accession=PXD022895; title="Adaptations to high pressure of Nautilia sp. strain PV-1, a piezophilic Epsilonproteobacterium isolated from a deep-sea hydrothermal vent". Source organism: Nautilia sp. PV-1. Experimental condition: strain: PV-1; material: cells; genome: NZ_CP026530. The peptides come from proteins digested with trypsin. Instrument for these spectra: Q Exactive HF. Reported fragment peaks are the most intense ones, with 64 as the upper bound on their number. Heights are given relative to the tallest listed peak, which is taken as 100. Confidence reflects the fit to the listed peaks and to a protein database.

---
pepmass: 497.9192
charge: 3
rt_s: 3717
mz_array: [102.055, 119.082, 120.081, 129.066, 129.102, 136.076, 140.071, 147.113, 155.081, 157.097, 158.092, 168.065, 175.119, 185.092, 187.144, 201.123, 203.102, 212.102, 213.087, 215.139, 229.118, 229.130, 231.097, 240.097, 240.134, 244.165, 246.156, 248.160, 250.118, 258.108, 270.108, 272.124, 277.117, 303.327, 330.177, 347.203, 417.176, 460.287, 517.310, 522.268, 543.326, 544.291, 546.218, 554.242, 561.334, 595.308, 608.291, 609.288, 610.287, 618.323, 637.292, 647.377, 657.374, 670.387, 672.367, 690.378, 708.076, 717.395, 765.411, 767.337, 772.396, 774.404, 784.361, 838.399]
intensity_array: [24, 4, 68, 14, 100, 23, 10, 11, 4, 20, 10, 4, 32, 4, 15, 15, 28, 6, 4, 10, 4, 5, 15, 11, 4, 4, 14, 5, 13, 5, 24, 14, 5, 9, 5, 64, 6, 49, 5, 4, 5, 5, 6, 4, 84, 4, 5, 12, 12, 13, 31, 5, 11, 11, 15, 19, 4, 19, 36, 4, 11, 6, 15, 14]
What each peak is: y1 (175.119) | y2 (246.156) | y3 (347.203) | y4 (460.287) | y5 (561.334) | y6 (690.378) | b2 (258.108) | y1-NH3 (158.092) | y2-NH3 (229.130) | y3-NH3 (330.177) | y5-H2O (543.326) | y6-H2O (672.367) | b2-H2O (240.097) | b3-NH3++ (185.092) | b5-H2O (522.268) | b6-H2O (637.292) | b7-H2O (784.361) | a1 (102.055) | internal PG (155.081) | internal TL-CO (187.144) | internal ET-CO (203.102) | internal ET-H2O (213.087) | internal TL (215.139) | internal ET (231.097) | internal PGD (270.108) | internal FE (277.117) | internal PGDF (417.176) | internal PGDFE (546.218) | imm(F) (120.081)
Best candidate: EQKPGDFETLTAR 99%
Modifications: none | Mass error: -0.5 ppm | Bond coverage: 7 of 12